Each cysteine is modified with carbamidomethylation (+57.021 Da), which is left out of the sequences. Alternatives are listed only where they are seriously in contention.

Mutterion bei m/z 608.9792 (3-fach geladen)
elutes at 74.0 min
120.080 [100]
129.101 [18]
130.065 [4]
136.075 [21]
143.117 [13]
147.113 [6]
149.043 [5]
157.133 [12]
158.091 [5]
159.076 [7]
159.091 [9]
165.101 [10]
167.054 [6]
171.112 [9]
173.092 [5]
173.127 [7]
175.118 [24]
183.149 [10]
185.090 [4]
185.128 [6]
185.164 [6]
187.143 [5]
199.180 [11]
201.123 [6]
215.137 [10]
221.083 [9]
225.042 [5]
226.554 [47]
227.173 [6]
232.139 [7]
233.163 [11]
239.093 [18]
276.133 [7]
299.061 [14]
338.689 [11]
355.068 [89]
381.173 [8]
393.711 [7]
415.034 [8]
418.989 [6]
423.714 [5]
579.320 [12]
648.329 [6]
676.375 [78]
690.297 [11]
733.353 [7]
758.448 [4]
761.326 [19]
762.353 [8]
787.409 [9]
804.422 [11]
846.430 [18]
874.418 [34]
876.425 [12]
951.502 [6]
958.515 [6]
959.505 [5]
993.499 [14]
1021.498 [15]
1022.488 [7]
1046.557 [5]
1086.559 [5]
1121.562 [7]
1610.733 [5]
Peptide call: FRCPEALFQPSFLGR - confident, 99%
Modified residues: only the fixed ones | Theoretical neutral mass: 1823.9141 Da | Precursor error: +0.9 ppm | Cleavages seen: 8 of 14 | Order not shown by the fragments: F1-E5, S11-L13
Interpreted peaks:
175.118 → y1
232.139 → y2
579.320 → y5
676.375 → y6
338.689 → y6^2+
804.422 → y7
951.502 → y8
690.297 → b5
761.326 → b6
381.173 → b6^2+
874.418 → b7
1021.498 → b8
158.091 → y1-NH3
787.409 → y7-NH3
393.711 → y7-H2O^2+
1046.557 → y9-H2O
143.117 → internal LG-CO
157.133 → internal AL-CO
171.112 → internal LG
185.090 → internal PS
185.128 → internal AL
276.133 → internal FQ
120.080 → imm(F)

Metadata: Sample conditions: material: tomb wall material. The peptides come from proteins digested with trypsin. Fragmentation was carried out by HCD, with Orbitrap Exploris 480 as the instrument.